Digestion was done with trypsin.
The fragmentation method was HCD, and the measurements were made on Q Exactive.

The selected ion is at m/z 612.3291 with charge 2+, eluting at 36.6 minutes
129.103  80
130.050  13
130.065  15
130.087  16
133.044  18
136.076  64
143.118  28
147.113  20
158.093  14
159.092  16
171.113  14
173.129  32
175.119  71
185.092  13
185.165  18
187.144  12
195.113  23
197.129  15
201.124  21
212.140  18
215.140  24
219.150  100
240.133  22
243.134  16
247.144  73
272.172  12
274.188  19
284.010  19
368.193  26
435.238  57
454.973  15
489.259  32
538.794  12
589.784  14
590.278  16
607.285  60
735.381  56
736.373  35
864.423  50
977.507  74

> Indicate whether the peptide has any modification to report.
No, none to report.

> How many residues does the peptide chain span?
Its length is 10 residues.

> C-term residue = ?
That is arginine (R).

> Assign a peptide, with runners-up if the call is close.
FVLEKGDYPR
Assignment confidence: very high, 99%

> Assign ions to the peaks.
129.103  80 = ?
130.050  13 = ?
130.065  15 = ?
130.087  16 = ?
133.044  18 = ?
136.076  64 = imm. Y
143.118  28 = ?
147.113  20 = ?
158.093  14 = y_1-NH3
159.092  16 = ?
171.113  14 = ?
173.129  32 = ?
175.119  71 = y_1
185.092  13 = ?
185.165  18 = ?
187.144  12 = ?
195.113  23 = ?
197.129  15 = ?
201.124  21 = ?
212.140  18 = ?
215.140  24 = int LE-CO
219.150  100 = a_2
240.133  22 = ?
243.134  16 = int LE
247.144  73 = b_2
272.172  12 = y_2
274.188  19 = ?
284.010  19 = ?
368.193  26 = y_6^2
435.238  57 = y_3
454.973  15 = ?
489.259  32 = y_8^2
538.794  12 = y_9^2
589.784  14 = ?
590.278  16 = ?
607.285  60 = y_5
735.381  56 = y_6
736.373  35 = ?
864.423  50 = y_7
977.507  74 = y_8

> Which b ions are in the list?
b2.

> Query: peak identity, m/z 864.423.
The peak at m/z 864.423 belongs to y_7, i.e. the last 7 residues (EKGDYPR), charge 1+.